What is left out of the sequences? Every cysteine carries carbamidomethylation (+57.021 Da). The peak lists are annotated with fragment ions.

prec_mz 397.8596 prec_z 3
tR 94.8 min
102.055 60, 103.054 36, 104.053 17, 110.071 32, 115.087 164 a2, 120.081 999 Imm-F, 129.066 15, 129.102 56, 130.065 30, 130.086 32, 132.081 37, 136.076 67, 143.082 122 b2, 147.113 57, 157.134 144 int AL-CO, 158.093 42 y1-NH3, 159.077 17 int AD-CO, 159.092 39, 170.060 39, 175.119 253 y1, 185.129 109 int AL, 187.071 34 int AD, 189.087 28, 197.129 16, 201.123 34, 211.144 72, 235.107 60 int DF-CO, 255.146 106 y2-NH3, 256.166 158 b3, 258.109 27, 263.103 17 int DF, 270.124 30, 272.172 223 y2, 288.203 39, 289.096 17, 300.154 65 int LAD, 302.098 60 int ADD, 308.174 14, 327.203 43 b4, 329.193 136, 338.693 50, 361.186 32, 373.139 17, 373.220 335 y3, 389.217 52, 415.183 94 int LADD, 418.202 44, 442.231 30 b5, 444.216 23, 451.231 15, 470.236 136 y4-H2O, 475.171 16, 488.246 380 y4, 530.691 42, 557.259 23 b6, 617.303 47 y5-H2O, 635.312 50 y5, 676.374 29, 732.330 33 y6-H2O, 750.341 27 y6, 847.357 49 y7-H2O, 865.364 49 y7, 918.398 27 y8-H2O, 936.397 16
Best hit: AALADDFDTPR
How sure: almost certain, 99%
Runners-up: none in contention
Modified residues: none | Molecular formula: C51H78N14O19 | Mass error: +0.2 ppm | Share of listed intensity explained: 75% | Backbone bonds with an ion: 9 of 10 | Taxon: Homo sapiens

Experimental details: The sample was prepared from Homo sapiens. Sample conditions: material: colorectal tissue, microdissected cells (FFPE); clinical group: cancer. Proteolysis: trypsin. The fragmentation method was HCD.